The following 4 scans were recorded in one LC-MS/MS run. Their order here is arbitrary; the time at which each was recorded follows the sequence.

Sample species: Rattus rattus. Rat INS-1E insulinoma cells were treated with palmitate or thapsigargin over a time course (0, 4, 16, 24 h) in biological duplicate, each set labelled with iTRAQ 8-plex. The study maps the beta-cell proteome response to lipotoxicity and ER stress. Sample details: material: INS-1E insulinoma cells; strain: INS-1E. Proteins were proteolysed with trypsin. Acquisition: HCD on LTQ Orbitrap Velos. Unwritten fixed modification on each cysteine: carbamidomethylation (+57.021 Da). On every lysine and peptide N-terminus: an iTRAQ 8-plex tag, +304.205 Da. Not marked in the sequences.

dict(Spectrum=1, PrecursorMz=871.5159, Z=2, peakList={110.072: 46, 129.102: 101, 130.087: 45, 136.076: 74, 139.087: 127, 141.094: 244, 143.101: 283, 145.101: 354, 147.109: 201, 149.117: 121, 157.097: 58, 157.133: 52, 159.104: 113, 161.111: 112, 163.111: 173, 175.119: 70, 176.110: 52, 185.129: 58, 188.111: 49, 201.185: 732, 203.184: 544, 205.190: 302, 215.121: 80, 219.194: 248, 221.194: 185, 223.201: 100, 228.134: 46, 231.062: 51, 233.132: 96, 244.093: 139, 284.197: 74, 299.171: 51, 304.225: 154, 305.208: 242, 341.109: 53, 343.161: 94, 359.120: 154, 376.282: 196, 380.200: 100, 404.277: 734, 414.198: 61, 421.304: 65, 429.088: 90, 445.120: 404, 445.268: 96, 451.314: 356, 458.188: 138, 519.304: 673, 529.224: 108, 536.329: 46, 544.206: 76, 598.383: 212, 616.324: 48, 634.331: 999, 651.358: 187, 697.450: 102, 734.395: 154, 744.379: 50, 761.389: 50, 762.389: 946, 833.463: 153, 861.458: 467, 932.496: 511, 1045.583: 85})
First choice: VDDQVAIVFK (0.99)
Ions assigned: {"157.133": "internal AI-CO", "185.129": "internal AI", "228.134": "internal QV", "231.062": "internal DD", "244.093": "internal DQ", "284.197": "internal VAI", "299.171": "internal QVA", "305.208": "whole tag", "343.161": "internal DQV", "359.120": "internal DDQ", "376.282": "a_1", "404.277": "b_1", "414.198": "internal DQVA", "451.314": "y_1", "458.188": "internal DDQV", "519.304": "b_2", "598.383": "y_2", "616.324": "b_3-H2O", "634.331": "b_3", "697.450": "y_3", "734.395": "a_4", "744.379": "b_4-H2O", "762.389": "b_4", "833.463": "a_5", "861.458": "b_5", "932.496": "b_6", "1045.583": "b_7"}
Eluted at 49.9 min

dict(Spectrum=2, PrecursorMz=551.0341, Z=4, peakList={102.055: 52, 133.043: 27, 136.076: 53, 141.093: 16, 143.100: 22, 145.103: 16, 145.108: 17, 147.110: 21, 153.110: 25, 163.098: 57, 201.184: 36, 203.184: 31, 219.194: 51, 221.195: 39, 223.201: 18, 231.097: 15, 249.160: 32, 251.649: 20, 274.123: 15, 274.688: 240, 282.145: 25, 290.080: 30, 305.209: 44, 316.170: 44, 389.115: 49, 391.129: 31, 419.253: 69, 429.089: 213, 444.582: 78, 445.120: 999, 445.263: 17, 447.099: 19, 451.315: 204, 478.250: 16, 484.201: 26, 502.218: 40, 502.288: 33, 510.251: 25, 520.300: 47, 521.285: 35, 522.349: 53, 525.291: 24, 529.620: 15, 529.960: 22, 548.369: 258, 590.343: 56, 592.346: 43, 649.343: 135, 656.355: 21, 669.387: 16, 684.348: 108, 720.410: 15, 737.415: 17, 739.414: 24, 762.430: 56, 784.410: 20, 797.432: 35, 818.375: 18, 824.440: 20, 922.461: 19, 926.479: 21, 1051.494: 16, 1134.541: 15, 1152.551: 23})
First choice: NTELCETPTTSDPK (0.99)
Ions assigned: {"102.055": "imm. E", "133.043": "imm. C(cam)", "274.688": "y_2++", "305.209": "whole tag", "391.129": "internal CET", "419.253": "b_1", "451.315": "y_1", "502.218": "internal PTTSD", "502.288": "b_2-H2O", "520.300": "b_2", "525.291": "y_7++", "548.369": "y_2", "649.343": "b_3", "762.430": "b_4", "922.461": "b_5", "1051.494": "b_6", "1134.541": "b_7-H2O", "1152.551": "b_7"}
Eluted at 30.8 min

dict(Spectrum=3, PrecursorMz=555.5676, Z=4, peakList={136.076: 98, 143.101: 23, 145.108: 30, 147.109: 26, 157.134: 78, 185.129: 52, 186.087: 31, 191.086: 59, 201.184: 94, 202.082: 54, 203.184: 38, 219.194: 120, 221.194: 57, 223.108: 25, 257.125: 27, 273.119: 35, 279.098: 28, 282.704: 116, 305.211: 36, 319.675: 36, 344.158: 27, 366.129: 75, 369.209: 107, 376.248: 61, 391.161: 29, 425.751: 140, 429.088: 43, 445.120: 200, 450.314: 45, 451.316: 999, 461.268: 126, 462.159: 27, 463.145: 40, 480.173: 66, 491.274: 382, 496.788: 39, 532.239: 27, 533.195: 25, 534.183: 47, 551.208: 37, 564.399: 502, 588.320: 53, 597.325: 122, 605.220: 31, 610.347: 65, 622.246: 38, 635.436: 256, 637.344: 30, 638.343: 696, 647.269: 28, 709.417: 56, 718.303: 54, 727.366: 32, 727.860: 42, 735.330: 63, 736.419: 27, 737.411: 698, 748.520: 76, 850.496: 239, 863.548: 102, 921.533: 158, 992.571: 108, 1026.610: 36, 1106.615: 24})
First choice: ADFVLAANSYDLAIK (0.99)
Ions assigned: {"136.076": "imm. Y", "157.134": "internal LA-CO", "185.129": "internal LA", "186.087": "internal AN", "202.082": "internal NS", "257.125": "internal AAN", "273.119": "internal ANS", "279.098": "internal YD", "282.704": "y_2++", "305.211": "whole tag", "344.158": "internal AANS", "366.129": "internal SYD", "376.248": "b_1", "451.316": "y_1", "480.173": "internal NSYD", "491.274": "b_2", "564.399": "y_2", "610.347": "a_3", "635.436": "y_3", "638.343": "b_3", "709.417": "a_4", "737.411": "b_4", "748.520": "y_4", "850.496": "b_5", "863.548": "y_5", "921.533": "b_6", "992.571": "b_7", "1026.610": "y_6", "1106.615": "b_8"}
Eluted at 57.1 min

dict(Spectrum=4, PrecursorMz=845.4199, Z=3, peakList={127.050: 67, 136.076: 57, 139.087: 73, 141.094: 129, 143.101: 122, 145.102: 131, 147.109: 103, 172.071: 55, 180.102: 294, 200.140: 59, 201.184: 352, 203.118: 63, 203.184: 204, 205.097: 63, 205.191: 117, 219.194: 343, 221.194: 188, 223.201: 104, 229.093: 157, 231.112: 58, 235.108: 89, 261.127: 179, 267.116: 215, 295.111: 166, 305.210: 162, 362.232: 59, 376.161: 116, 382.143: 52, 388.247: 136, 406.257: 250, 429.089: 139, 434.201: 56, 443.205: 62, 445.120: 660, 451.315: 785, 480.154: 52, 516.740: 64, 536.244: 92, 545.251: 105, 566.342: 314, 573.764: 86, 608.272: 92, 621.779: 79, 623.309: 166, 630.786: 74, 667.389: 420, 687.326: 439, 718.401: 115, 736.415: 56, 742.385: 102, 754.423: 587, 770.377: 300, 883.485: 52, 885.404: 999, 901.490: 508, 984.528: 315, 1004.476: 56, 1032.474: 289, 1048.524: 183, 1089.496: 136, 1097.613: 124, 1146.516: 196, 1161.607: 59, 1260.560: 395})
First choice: TCGFDFGGNIIM[Oxidation]FSTDK (0.99)
Ions assigned: {"172.071": "internal GN", "205.097": "internal GF", "229.093": "internal GGN", "235.108": "internal FS", "261.127": "internal IM[Oxidation]", "267.116": "internal M[Oxidation]F-CO", "295.111": "internal M[Oxidation]F", "305.210": "whole tag", "376.161": "internal FGGN", "382.143": "internal M[Oxidation]FS", "406.257": "b_1", "451.315": "y_1", "480.154": "internal CGFD", "566.342": "y_2", "623.309": "b_3", "667.389": "y_3", "736.415": "y_4-H2O", "742.385": "a_4", "754.423": "y_4", "770.377": "b_4", "883.485": "y_5-H2O", "885.404": "b_5", "901.490": "y_5", "984.528": "y_6-CH4SO", "1004.476": "a_6", "1032.474": "b_6", "1048.524": "y_6", "1089.496": "b_7", "1097.613": "y_7-CH4SO", "1146.516": "b_8", "1161.607": "y_7", "1260.560": "b_9"}
Eluted at 57.0 min